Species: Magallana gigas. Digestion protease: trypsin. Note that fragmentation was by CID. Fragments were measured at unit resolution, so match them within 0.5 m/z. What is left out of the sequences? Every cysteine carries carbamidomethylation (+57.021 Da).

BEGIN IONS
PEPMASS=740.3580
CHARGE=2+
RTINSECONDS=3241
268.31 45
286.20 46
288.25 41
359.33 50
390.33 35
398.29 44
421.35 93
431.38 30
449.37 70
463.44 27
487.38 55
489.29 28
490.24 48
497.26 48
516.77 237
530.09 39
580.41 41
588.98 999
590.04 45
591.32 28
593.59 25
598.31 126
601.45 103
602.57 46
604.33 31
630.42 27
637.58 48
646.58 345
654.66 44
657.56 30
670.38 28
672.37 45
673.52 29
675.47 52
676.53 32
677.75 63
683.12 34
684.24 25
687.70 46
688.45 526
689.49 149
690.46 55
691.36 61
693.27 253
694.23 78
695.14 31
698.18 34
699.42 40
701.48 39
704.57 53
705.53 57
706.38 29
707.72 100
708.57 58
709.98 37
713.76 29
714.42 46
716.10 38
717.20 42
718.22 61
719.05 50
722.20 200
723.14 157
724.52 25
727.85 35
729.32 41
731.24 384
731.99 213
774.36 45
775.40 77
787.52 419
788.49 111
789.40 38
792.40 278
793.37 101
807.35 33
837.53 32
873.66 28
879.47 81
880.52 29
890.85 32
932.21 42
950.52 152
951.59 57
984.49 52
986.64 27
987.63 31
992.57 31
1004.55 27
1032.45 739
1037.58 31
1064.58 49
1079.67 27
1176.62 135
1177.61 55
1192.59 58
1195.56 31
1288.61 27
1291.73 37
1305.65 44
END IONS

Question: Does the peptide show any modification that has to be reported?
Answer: No.

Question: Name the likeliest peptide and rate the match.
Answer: STDPEYVSNQALR [99%]

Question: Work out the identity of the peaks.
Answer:
286.20,b3-H2O
288.25,y2
359.33,y3
487.38,y4
588.98,y10 2+
601.45,y5
602.57,y5 13C
646.58,y11 2+
670.38,y6-H2O
688.45,y6
689.49,y6 13C
693.27,b6
694.23,b6 13C
731.24,precursor-H2O 2+
774.36,b7-H2O
787.52,y7
788.49,y7 13C
792.40,b7
793.37,b7 13C
879.47,b8
880.52,b8 13C
950.52,y8
951.59,y8 13C
1079.67,y9
1176.62,y10
1177.61,y10 13C
1192.59,b11
1288.61,b12-NH3
1291.73,y11
1305.65,b12

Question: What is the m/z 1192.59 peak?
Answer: The identity of the m/z 1192.59 peak is b11: the first 11 residues (STDPEYVSNQA), charge 1+.

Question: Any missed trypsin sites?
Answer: The peptide contains none.